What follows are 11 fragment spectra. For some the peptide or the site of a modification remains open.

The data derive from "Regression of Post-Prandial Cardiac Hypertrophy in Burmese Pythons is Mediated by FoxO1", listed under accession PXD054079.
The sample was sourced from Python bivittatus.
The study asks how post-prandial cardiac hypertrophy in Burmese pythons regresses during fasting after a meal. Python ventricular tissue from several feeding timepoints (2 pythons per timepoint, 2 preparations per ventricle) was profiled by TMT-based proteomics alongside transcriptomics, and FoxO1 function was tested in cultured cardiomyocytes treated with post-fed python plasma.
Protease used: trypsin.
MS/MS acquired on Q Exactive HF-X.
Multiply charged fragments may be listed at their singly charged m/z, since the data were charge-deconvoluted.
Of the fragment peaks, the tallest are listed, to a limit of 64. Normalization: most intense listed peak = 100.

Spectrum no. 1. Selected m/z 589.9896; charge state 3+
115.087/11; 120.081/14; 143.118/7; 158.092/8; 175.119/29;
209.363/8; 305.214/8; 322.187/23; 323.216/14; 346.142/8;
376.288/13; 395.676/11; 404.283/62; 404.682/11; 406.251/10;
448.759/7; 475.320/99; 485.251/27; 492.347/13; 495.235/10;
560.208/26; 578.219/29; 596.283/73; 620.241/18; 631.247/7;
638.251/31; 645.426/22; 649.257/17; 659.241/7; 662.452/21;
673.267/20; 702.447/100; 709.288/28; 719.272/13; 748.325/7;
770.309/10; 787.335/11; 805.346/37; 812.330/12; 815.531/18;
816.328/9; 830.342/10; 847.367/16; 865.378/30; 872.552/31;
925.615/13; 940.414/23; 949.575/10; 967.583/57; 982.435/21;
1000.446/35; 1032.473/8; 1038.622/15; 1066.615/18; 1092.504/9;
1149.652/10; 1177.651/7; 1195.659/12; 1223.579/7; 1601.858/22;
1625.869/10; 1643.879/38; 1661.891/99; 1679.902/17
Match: (tmtpro)-VALTGLTVAEYFR with an aluminium ion in place of three protons (+23.958 Da) (unlocalised) (prob. 80%) / (tmtpro)-VALGTLTVAEYFR with an aluminium ion in place of three protons (+23.958 Da) (unlocalised) (prob. 10%)
The peaks leave doubt about the order of one residue pair.
Ions assigned for the leading candidate:
* 120.081 = imm. F
* 158.092 = y1-17
* 175.119 = y1
* 305.214 = cleaved tag
* 322.187 = y2
* 346.142 = y5-18^2
* 376.288 = a1
* 395.676 = y6-18^2
* 404.283 = b1
* 404.682 = y6^2
* 475.320 = b2
* 485.251 = y3
* 620.241 = y4-18
* 638.251 = y4
* 709.288 = y5

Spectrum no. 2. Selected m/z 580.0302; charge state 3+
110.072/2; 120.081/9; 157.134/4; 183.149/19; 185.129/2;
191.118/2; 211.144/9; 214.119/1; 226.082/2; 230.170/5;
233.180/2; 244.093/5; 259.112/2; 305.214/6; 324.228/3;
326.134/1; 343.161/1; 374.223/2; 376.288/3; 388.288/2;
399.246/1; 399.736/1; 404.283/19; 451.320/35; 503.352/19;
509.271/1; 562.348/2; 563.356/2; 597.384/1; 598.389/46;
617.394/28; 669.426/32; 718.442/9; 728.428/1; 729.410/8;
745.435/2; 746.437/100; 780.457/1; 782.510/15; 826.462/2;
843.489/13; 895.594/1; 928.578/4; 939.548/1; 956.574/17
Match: (tmtpro)-VVNEPILAFK(tmtpro) (prob. 99%)
Error: +0.1 ppm | Cleavages seen: 9 of 9
Ions assigned:
* 120.081 = imm. F
* 157.134 = internal-LA-28
* 183.149 = internal-PI-28
* 185.129 = internal-LA
* 211.144 = internal-PI
* 214.119 = internal-VN
* 226.082 = internal-NE-18
* 244.093 = internal-NE
* 305.214 = cleaved tag
* 324.228 = internal-PIL
* 343.161 = internal-VNE
* 376.288 = a1
* 404.283 = b1
* 451.320 = y1
* 503.352 = b2
* 598.389 = y2
* 617.394 = b3
* 669.426 = y3
* 718.442 = a4
* 728.428 = b4-18
* 729.410 = b4-17
* 746.437 = b4
* 782.510 = y4
* 826.462 = b5-17
* 843.489 = b5
* 895.594 = y5
* 928.578 = a6
* 939.548 = b6-17
* 956.574 = b6

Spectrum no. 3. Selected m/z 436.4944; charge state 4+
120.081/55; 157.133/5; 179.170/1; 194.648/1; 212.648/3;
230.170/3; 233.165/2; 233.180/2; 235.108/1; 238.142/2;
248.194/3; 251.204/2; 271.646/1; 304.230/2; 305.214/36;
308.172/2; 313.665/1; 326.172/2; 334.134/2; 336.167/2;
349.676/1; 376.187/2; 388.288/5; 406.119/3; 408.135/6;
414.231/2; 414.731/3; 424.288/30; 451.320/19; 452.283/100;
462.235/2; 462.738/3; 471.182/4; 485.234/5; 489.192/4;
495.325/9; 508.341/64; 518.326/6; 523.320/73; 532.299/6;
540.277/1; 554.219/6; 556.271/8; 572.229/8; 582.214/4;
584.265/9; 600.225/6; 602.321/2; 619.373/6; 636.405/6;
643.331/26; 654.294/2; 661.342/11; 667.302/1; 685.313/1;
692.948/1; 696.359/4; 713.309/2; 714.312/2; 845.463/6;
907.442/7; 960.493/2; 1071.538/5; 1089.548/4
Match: (tmtpro)-FALFDLAEGK(tmtpro) and an aluminium ion in place of three protons (+23.958 Da), position not fixed by the fragments (prob. 90%)
Ions assigned:
* 120.081 = imm. F
* 305.214 = cleaved tag
* 376.187 = internal-LFD
* 414.231 = y5-18^2
* 424.288 = a1
* 451.320 = y1
* 452.283 = b1
* 495.325 = a2
* 508.341 = y2
* 523.320 = b2
* 636.405 = b3
* 643.331 = y3-18
* 661.342 = y3
* 845.463 = y5
* 960.493 = y6
* 1089.548 = y7-18

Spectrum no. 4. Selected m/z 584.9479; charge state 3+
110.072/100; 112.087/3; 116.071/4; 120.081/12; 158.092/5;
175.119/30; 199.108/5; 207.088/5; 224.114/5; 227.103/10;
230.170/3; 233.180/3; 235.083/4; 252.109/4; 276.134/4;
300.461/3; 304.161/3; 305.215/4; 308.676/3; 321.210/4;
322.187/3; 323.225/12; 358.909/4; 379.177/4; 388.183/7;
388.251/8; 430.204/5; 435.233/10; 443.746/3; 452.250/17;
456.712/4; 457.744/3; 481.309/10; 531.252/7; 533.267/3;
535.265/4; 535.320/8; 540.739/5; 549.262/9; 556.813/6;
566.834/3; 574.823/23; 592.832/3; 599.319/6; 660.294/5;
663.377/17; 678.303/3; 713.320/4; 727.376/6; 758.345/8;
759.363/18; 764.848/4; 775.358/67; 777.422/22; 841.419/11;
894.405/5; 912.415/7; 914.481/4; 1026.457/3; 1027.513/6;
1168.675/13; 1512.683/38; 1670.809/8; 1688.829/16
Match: none found

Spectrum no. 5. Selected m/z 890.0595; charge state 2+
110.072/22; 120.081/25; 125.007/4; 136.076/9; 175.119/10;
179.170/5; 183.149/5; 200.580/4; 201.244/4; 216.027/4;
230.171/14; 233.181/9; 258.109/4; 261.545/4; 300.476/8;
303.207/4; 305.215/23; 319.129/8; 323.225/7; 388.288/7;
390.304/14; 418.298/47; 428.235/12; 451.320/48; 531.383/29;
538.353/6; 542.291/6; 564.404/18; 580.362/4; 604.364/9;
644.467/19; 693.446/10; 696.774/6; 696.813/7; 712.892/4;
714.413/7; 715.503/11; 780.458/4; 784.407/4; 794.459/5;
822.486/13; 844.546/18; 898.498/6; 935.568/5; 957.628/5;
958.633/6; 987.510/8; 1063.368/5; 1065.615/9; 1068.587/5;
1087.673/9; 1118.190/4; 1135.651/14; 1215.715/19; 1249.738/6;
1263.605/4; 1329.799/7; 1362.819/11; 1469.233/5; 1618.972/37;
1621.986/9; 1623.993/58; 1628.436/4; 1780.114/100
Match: (tmtpro)-ILLAELEQ(deam)LK(tmtpro) (prob. 99%)
Error: -0.3 ppm | Cleavages seen: 9 of 9
Ions assigned:
* 305.215 = cleaved tag
* 390.304 = a1
* 418.298 = b1
* 451.320 = y1
* 531.383 = b2
* 564.404 = y2
* 644.467 = b3
* 693.446 = y3
* 715.503 = b4
* 822.486 = y4
* 844.546 = b5
* 935.568 = y5
* 957.628 = b6
* 958.633 = b6 M+1
* 1135.651 = y7
* 1215.715 = b8

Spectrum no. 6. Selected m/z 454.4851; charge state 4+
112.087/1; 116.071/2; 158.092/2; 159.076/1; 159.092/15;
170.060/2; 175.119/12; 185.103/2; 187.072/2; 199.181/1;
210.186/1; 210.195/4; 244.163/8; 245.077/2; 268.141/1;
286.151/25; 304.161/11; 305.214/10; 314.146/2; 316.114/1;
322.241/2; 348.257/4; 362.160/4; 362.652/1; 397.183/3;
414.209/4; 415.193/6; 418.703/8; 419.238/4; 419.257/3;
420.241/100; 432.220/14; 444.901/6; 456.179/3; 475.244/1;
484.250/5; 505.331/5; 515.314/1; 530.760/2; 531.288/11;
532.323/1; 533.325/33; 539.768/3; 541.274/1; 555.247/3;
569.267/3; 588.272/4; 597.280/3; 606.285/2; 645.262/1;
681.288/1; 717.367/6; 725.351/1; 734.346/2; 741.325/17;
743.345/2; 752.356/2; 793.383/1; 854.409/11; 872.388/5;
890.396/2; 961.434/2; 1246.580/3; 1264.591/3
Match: (tmtpro)-DLADELLWVQER, carrying an aluminium ion in place of three protons (+23.958 Da) at an undetermined site (prob. 90%)
Ions assigned:
* 112.087 = imm. R-17
* 158.092 = y1-17
* 159.092 = imm. W
* 175.119 = y1
* 286.151 = y2-18
* 304.161 = y2
* 305.214 = cleaved tag
* 414.209 = y3-18
* 415.193 = y3-17
* 420.241 = b1
* 432.220 = y3
* 505.331 = a2
* 515.314 = b2-18
* 531.288 = y4
* 533.325 = b2
* 597.280 = y9-18^2
* 606.285 = y9^2
* 717.367 = y5
* 743.345 = b4
* 872.388 = b5
* 1264.591 = y10-18

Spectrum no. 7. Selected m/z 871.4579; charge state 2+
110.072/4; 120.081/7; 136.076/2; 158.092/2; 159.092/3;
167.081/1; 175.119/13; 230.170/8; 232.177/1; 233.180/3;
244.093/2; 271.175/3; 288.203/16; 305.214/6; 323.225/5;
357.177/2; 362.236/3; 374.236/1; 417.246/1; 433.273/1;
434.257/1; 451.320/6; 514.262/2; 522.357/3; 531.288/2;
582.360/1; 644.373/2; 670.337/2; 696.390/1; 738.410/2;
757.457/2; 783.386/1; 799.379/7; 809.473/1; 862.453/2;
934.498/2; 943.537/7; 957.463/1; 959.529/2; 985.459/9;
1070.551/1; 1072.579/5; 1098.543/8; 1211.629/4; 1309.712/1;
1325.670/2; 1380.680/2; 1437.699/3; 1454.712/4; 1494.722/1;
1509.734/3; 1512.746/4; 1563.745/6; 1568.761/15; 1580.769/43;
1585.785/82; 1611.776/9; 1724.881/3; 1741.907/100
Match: no confident match

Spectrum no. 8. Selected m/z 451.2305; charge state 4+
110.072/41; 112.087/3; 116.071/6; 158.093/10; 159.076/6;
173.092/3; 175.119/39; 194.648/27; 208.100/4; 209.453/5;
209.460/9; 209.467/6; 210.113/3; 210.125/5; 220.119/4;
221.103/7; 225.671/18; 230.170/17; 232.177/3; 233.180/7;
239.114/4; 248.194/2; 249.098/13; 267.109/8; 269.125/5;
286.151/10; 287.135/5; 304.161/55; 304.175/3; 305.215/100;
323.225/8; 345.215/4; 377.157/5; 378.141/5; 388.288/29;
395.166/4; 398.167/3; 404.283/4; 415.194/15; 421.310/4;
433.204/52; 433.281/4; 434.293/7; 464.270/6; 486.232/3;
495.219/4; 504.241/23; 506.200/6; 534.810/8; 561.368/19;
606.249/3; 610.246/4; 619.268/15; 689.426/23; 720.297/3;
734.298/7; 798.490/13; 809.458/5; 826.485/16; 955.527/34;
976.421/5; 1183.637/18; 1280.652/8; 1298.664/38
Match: K(tmtpro)QQHELDDAEER (prob. 90%) / (tmtpro)-KQQHELDDAEER (prob. 5%)
Localization is not certain.
Error: +0.1 ppm | Cleavages seen: 10 of 11
Ions assigned for the leading candidate:
* 110.072 = imm. H
* 112.087 = imm. R-17
* 158.093 = y1-17
* 175.119 = y1
* 208.100 = y3-18^2
* 239.114 = internal-HE-28
* 249.098 = internal-HE-18
* 267.109 = internal-HE
* 286.151 = y2-18
* 287.135 = y2-17
* 304.161 = y2
* 305.215 = cleaved tag
* 345.215 = b3^2
* 377.157 = internal-QHE-18
* 395.166 = internal-QHE
* 415.194 = y3-18
* 433.204 = y3
* 486.232 = y4-18
* 495.219 = internal-HELD
* 504.241 = y4
* 534.810 = b6^2
* 561.368 = b2
* 619.268 = y5
* 689.426 = b3
* 734.298 = y6
* 798.490 = a4
* 809.458 = b4-17
* 826.485 = b4
* 955.527 = b5
* 976.421 = y8
* 1183.637 = b7
* 1280.652 = b8-18
* 1298.664 = b8

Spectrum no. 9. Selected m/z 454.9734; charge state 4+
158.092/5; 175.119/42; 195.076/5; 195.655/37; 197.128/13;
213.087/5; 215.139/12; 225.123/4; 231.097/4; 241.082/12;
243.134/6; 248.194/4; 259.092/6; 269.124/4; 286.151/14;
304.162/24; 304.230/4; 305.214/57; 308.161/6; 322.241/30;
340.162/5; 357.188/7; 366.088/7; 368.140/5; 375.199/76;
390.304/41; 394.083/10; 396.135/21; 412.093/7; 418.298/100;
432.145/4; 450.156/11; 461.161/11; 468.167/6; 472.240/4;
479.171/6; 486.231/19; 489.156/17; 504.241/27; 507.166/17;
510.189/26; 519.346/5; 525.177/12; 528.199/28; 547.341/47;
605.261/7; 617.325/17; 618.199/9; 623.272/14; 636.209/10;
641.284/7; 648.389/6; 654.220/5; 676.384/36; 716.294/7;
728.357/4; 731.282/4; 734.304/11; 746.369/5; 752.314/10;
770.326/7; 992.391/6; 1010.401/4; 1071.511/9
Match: (tmtpro)-IEELEEELEAER plus an aluminium ion in place of three protons (+23.958 Da), site not determined (prob. 45%) / (tmtpro)-IEELEEEIEAER plus an aluminium ion in place of three protons (+23.958 Da), site not determined (prob. 45%)
These differ only by I and L, which have the same mass.
Ions assigned for the leading candidate:
* 158.092 = y1-17
* 175.119 = y1
* 215.139 = internal-EL-28
* 225.123 = internal-EL-18
* 231.097 = internal-EE-28
* 241.082 = internal-EE-18
* 243.134 = internal-EL
* 259.092 = internal-EE
* 286.151 = y2-18
* 304.162 = y2
* 305.214 = cleaved tag
* 357.188 = y3-18
* 375.199 = y3
* 390.304 = a1
* 394.083 = internal-EE(al)E-18
* 396.135 = internal-LEE(al)
* 412.093 = internal-EE(al)E
* 418.298 = b1
* 486.231 = y4-18
* 504.241 = y4
* 519.346 = a2
* 525.177 = internal-ELEE(al)
* 547.341 = b2
* 617.325 = y5
* 648.389 = a3
* 676.384 = b3
* 728.357 = y6-18
* 746.369 = y6
* 1010.401 = y8-18
* 1071.511 = b6

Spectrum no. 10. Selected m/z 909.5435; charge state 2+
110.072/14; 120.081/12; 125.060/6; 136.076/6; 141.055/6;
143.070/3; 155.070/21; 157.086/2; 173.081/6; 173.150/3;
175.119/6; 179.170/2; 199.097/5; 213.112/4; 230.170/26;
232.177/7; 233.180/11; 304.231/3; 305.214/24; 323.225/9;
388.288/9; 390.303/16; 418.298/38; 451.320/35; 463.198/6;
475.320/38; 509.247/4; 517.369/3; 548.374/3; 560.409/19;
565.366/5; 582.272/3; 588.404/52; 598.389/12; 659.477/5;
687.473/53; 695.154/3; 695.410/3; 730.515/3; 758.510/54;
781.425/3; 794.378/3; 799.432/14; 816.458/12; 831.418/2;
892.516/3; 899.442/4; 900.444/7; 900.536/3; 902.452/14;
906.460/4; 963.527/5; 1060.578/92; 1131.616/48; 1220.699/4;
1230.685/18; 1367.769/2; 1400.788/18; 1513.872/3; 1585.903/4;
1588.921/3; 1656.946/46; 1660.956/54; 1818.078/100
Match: (tmtpro)-LGIVAPFW(diox)FK(tmtpro) (prob. 90%)
Error: -0.7 ppm | Cleavages seen: 9 of 9
Ions assigned:
* 120.081 = imm. F
* 305.214 = cleaved tag
* 390.303 = a1
* 418.298 = b1
* 451.320 = y1
* 463.198 = internal-PFW(diox)
* 475.320 = b2
* 560.409 = a3
* 588.404 = b3
* 598.389 = y2
* 659.477 = a4
* 687.473 = b4
* 730.515 = a5
* 758.510 = b5
* 799.432 = y3-17
* 816.458 = y3
* 900.536 = p-18^2
* 963.527 = y4
* 1060.578 = y5
* 1131.616 = y6
* 1220.699 = b8
* 1230.685 = y7
* 1367.769 = b9
* 1400.788 = y9
* 1818.078 = p

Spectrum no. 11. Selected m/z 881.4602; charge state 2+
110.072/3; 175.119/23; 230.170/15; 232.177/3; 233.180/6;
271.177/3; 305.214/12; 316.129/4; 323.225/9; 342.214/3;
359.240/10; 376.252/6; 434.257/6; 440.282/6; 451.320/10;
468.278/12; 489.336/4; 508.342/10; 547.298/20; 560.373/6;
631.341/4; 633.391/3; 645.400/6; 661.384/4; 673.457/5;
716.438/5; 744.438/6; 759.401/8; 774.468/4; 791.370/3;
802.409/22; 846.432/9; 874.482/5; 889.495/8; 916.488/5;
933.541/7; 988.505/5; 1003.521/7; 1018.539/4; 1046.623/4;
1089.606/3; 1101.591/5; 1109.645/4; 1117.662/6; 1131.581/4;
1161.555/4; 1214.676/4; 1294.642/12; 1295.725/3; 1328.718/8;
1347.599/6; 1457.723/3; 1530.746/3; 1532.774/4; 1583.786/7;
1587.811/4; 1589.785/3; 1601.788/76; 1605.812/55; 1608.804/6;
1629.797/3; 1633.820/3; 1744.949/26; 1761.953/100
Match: (tmtpro)-YYQSPW(diox)IEAIR (prob. 90%)
Error: +0.0 ppm | Cleavages seen: 7 of 10
Ions assigned:
* 175.119 = y1
* 271.177 = y2-17
* 305.214 = cleaved tag
* 342.214 = y3-17
* 359.240 = y3
* 440.282 = a1
* 468.278 = b1
* 631.341 = b2
* 759.401 = b3
* 802.409 = y6-17
* 846.432 = b4
* 916.488 = y7
* 1003.521 = y8
* 1131.581 = y9
* 1161.555 = b6
* 1294.642 = y10
* 1587.811 = b10